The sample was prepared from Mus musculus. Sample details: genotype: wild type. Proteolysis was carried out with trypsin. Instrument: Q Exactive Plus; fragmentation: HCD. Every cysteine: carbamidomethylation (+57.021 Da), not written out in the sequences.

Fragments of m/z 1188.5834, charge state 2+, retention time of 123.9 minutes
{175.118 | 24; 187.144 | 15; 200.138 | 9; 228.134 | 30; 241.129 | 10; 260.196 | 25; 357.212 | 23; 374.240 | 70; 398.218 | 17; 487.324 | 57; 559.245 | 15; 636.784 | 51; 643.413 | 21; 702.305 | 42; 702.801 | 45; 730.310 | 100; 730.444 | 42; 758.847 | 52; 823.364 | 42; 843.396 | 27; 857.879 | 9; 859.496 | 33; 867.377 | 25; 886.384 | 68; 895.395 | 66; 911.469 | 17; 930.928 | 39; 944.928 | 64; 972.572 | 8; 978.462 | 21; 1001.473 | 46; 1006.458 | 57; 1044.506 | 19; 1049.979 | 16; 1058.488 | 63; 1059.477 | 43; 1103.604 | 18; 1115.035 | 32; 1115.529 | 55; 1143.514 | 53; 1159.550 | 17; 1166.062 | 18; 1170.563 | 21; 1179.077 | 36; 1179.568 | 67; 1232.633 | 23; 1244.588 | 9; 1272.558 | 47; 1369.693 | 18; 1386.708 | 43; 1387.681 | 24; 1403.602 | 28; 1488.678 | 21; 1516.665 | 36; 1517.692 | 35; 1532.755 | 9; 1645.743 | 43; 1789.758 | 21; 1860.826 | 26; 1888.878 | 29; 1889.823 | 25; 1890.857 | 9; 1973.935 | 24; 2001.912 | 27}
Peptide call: unknown
Precursor neutral mass: 2375.152 Da